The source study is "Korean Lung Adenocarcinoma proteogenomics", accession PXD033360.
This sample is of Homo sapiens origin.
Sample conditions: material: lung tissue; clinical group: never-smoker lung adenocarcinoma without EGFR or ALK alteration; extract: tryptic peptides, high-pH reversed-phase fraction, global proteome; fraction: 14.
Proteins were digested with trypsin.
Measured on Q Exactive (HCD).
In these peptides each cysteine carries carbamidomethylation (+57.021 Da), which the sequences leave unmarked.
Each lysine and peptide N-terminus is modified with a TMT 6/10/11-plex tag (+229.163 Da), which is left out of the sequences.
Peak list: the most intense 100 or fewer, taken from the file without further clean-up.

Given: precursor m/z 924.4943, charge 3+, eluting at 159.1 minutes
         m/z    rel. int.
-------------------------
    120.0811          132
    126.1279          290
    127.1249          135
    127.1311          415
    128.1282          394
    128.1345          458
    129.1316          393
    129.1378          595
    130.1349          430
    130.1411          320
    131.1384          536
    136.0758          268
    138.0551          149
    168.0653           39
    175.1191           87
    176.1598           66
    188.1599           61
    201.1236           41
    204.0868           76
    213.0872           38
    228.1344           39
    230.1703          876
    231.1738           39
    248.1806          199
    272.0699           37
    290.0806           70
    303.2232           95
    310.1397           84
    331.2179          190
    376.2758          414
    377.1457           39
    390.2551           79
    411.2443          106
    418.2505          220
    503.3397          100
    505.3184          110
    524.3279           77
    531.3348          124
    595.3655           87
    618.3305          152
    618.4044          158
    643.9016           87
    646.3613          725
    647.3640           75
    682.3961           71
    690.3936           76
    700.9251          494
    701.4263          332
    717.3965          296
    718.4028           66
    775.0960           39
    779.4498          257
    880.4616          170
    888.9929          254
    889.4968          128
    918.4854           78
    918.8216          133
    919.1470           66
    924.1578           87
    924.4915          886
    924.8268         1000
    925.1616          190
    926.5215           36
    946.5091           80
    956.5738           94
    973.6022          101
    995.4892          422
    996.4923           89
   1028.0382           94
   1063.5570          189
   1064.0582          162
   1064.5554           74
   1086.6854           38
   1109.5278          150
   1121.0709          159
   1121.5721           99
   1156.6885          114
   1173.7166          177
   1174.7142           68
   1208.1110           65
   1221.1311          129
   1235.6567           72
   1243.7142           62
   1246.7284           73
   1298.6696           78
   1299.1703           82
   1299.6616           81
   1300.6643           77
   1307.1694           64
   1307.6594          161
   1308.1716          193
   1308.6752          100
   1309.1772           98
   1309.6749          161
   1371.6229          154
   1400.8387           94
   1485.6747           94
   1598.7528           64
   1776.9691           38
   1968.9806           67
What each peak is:
mz,ion
120.0811,F immonium
126.1279,tag reporter
127.1249,tag reporter
127.1311,tag reporter
128.1282,tag reporter
128.1345,tag reporter
129.1316,tag reporter
129.1378,tag reporter
130.1349,tag reporter
130.1411,tag reporter
131.1384,tag reporter
136.0758,Y immonium
201.1236,int. SI
228.1344,int. NI
230.1703,intact tag
231.1738,intact tag isotope
303.2232,a1
331.2179,b1
376.2758,y1
377.1457,int. DNF
390.2551,a2
418.2505,b2
503.3397,a3
505.3184,y2
531.3348,b3
618.4044,y3
643.9016,y9(2+)
646.3613,b4
647.3640,b4 isotope
700.9251,y10(2+)
701.4263,y10(2+) isotope
717.3965,b5
718.4028,b5 isotope
880.4616,b6
888.9929,y13(2+)
889.4968,y13(2+) isotope
918.4854,precursor-H2O(3+)
918.8216,precursor-H2O(3+) isotope
924.4915,precursor(3+)
924.8268,precursor(3+) isotope
925.1616,precursor(3+) 2nd isotope
946.5091,y14(2+)
956.5738,y6-NH3
973.6022,y6
995.4892,b7
996.4923,b7 isotope
1028.0382,y15(2+)
1063.5570,y16(2+)
1064.0582,y16(2+) isotope
1064.5554,y16(2+) 2nd isotope
1086.6854,y7
1109.5278,b8
1121.0709,y17(2+)
1121.5721,y17(2+) isotope
1156.6885,y8-NH3
1173.7166,y8
1174.7142,y8 isotope
1221.1311,y19(2+)
1371.6229,b10
1400.8387,y10
1485.6747,b11
1598.7528,b12
1776.9691,y13
Likeliest peptide: TSIDAYDNFDNISLAQRLEK
Conf.: 0.99
Calculated monoisotopic mass: 2770.4543 Da | Intensity explained: 81% | Bond coverage: 16 of 19 | Protein: Clathrin heavy chain 1 (CLTC, Q00610) | Protein positions: 1482-1501